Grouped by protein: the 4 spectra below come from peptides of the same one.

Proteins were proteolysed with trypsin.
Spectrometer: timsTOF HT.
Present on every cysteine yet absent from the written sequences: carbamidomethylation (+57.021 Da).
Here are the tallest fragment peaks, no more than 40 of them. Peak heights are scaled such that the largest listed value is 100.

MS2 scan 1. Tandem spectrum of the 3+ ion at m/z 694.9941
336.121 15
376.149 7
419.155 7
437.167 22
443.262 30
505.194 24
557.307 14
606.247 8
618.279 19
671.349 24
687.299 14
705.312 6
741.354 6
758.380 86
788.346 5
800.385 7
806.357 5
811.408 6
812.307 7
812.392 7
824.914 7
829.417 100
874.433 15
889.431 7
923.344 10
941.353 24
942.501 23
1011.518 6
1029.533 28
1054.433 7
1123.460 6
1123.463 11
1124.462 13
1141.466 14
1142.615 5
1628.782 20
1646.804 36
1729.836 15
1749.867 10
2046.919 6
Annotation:
mz,ion
443.262,y4
557.307,y5
671.349,y6
758.380,y7
829.417,y8
942.501,y9
1029.533,y10
1142.615,y11
1646.804,y15
874.433,y16++
336.121,b3
437.167,b4
812.307,b7
941.353,b8
1054.433,b9
1141.466,b10
741.354,y7-NH3
811.408,y8-H2O
812.392,y8-NH3
1011.518,y10-H2O
1628.782,y15-H2O
1729.836,y16-H2O
419.155,b4-H2O
923.344,b8-H2O
1123.460,b10-H2O
376.149,internal PDY
505.194,internal PDYE
618.279,internal PDYEI
705.312,internal PDYEIS
Match: DGYTPDYEISLASNNPQAK
Est. probability: 99%
Other possibilities: none

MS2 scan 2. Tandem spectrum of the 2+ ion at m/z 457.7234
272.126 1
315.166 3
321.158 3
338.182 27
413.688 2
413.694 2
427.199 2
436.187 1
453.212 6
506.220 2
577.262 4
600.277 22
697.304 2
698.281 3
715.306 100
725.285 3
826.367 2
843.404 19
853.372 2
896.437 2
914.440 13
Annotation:
mz,ion
338.182,y2
453.212,y3
600.277,y4
715.306,y5
843.404,y6
315.166,b3
577.262,b5
321.158,y2-NH3
436.187,y3-NH3
697.304,y5-H2O
698.281,y5-NH3
826.367,y6-NH3
413.688,y6-NH3++
914.440,parent
Match: AKDFDYR
Est. probability: 99%
Other possibilities: none

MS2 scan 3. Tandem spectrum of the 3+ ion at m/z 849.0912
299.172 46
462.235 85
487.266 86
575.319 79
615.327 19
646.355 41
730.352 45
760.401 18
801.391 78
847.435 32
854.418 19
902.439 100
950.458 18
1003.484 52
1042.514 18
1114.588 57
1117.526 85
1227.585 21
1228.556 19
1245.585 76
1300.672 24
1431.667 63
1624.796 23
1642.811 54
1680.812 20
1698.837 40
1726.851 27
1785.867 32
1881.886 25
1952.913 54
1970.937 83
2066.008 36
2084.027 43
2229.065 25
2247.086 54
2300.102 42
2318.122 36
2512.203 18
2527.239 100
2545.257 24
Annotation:
mz,ion
487.266,y4
615.327,y5
730.352,y6
801.391,y7
902.439,y8
1003.484,y9
1117.526,y10
1245.585,y11
1431.667,y12
1698.837,y15
1785.867,y16
950.458,y17++
1970.937,y18
2084.027,y19
1042.514,y19++
2247.086,y20
2318.122,y21
299.172,b3
462.235,b4
575.319,b5
646.355,b6
760.401,b7
847.435,b8
1114.588,b11
1300.672,b12
1227.585,y11-H2O
1228.556,y11-NH3
1680.812,y15-H2O
1881.886,y17-H2O
1952.913,y18-H2O
2066.008,y19-H2O
2229.065,y20-H2O
2300.102,y21-H2O
1726.851,b16-H2O
2545.257,parent
Match: NLAYIANSGPLWQNTTADQPGWK
Est. probability: 99%
Other possibilities: none

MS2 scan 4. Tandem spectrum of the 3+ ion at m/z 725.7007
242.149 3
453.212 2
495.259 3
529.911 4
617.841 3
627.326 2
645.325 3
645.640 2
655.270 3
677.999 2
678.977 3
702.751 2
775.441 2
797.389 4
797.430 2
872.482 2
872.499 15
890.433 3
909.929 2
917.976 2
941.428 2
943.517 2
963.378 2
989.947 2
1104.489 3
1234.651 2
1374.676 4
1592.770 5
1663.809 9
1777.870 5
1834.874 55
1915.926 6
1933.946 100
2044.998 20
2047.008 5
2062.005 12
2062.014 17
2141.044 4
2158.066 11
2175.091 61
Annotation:
mz,ion
775.441,y6
872.499,y7
943.517,y8
1234.651,y10
617.841,y10++
1592.770,y13
1663.809,y14
1777.870,y15
1834.874,y16
1933.946,y17
2062.005,y18
242.149,b2
941.428,b9
1104.489,b10
1915.926,y17-H2O
2044.998,y18-NH3
495.259,b5-NH3
2175.091,parent
627.326,internal PSWKQ
Match: IQVGNADQDYQAPSWKQVK
Est. probability: 99%
Other possibilities: none

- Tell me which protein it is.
  Tail fiber protein (A0A6M4B7C7, Pseudomonas phage).

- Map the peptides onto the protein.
  DGYTPDYEISLASNNPQAK (56-74), IQVGNADQDYQAPSWKQVK (361-379), AKDFDYR (431-437), NLAYIANSGPLWQNTTADQPGWK (480-502).

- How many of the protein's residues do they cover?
  The coverage comes to 68 of 987 residues, or 7%.